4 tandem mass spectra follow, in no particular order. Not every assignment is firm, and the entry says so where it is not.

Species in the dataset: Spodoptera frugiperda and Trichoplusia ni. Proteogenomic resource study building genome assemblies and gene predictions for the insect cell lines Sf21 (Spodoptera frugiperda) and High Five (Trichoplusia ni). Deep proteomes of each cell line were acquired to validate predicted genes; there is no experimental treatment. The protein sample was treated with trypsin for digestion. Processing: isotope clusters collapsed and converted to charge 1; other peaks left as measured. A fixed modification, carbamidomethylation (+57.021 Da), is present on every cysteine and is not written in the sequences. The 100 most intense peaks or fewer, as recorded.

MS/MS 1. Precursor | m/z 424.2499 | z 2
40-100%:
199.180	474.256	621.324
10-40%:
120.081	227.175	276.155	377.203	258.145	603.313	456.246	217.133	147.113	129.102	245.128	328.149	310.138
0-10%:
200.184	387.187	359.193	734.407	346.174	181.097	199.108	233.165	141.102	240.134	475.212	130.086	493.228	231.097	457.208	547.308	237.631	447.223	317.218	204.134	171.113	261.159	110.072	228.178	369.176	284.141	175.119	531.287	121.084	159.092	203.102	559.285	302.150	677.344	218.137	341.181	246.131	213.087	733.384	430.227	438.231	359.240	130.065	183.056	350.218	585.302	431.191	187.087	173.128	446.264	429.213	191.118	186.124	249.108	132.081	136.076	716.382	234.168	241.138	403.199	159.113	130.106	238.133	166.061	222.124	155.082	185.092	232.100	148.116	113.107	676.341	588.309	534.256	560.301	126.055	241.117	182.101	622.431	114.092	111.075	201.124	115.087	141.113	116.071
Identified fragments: imm. F = 120.081 | imm. F M+1 = 121.084 | y1-H2O = 129.102 | y1-NH3 = 130.086 | y1-H2O M+1 = 130.106 | y1 = 147.113 | y1 M+1 = 148.116 | int(PT-CO) = 171.113 | int(PT-H2O) = 181.097 | int(PT-H2O) M+1 = 182.101 | int(PT) = 199.108 | a2 = 199.180 | a2 M+1 = 200.184 | int(TE-CO) = 203.102 | int(TE-H2O) = 213.087 | int(FP-CO) = 217.133 | int(FP-CO) M+1 = 218.137 | b2 = 227.175 | b2 M+1 = 228.178 | int(TE) = 231.097 | int(TE) M+1 = 232.100 | int(IF-CO) = 233.165 | int(IF-CO) M+1 = 234.168 | y4 2+ = 237.631 | y4 2+ M+1 = 238.133 | int(FP) = 245.128 | int(FP) M+1 = 246.131 | y2-H2O = 258.145 | int(IF) = 261.159 | y2 = 276.155 | int(PTE-H2O) = 310.138 | int(PTE) = 328.149 | int(FPT) = 346.174 | y3-H2O = 359.193 | y3 = 377.203 | y4-H2O = 456.246 | y4 = 474.256 | y5-H2O = 603.313 | y5 = 621.324 | y6 = 734.407
Peptide: IIFPTEK - probable, 90%; alternatively LLFPTEK - unlikely, 5%
Precursor mass error: +0.2 ppm

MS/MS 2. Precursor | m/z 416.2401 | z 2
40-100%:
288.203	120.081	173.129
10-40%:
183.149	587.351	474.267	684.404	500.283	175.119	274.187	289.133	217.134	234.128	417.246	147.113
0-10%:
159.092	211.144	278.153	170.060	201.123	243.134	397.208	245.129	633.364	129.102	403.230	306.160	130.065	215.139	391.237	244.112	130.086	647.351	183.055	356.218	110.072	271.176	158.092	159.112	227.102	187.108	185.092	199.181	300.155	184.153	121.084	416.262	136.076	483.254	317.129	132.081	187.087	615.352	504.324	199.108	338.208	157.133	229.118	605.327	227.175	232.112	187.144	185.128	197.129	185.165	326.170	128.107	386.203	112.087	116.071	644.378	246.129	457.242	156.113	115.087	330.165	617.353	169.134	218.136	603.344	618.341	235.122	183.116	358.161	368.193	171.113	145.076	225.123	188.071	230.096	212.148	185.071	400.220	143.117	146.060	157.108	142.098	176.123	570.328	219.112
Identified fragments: imm. R-NH3 = 112.087 | imm. F = 120.081 | imm. F M+1 = 121.084 | y1-H2O = 157.108 | int(IA-CO) = 157.133 | y1-NH3 = 158.092 | y1 = 175.119 | y1 M+1 = 176.123 | int(PI-CO) = 183.149 | int(PI-CO) M+1 = 184.153 | int(IA) = 185.128 | int(DL-CO) = 201.123 | int(PI) = 211.144 | int(PI) M+1 = 212.148 | a2 = 217.134 | a2 M+1 = 218.136 | int(DL) = 229.118 | b2 = 245.129 | b2 M+1 = 246.129 | y2-NH3 = 271.176 | y2 = 288.203 | int(IAD) = 300.155 | y3-NH3 = 386.203 | int(PIAD) = 397.208 | y3 = 403.230 | y4-NH3 = 457.242 | y4 = 474.267 | y5-NH3 = 570.328 | y5 = 587.351 | y6 = 684.404
Peptide: FPIADLR - probable, 95%
Precursor mass error: +0.7 ppm

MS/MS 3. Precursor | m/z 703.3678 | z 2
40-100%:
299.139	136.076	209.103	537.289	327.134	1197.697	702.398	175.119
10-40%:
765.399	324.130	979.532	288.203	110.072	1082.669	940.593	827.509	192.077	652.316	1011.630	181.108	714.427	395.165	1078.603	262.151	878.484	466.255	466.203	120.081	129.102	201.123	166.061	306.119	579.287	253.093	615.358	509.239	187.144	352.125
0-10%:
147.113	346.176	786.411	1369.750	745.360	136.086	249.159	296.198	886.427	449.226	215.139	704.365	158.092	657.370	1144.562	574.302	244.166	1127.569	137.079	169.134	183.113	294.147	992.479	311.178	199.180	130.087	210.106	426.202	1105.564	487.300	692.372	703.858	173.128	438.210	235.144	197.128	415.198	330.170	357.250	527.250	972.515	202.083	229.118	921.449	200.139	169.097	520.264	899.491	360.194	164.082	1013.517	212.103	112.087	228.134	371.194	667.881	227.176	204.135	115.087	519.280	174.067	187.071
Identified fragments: nothing assigned
Peptide: unknown

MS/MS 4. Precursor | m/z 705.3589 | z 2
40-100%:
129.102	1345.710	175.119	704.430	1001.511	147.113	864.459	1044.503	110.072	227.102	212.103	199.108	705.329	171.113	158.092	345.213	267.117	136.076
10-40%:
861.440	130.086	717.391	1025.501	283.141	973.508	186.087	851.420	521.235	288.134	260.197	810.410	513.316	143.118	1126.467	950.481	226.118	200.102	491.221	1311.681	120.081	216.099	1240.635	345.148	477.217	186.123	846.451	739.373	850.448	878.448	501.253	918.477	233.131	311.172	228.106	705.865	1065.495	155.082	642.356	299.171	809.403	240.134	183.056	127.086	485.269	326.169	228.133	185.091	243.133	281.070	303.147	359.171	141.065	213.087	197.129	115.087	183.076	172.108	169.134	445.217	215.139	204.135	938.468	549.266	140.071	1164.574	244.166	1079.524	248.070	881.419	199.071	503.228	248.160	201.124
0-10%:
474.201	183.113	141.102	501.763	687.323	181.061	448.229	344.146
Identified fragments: y1-H2O = 129.102 | y1-NH3 = 130.086 | imm. Y = 136.076 | y1 = 147.113 | y2 = 248.160 | b2-NH3 = 303.147 | y3 = 345.213 | y7-H2O 2+ = 359.171 | y5-CH4SO = 485.269 | y5 = 549.266 | b7 = 861.440 | b8 = 918.477 | b9-CH4SO = 1001.511 | b9 = 1065.495
Peptide: YRLELADGM(ox)PTK - likely, 70%; alternatively something unlisted - unlikely, 30%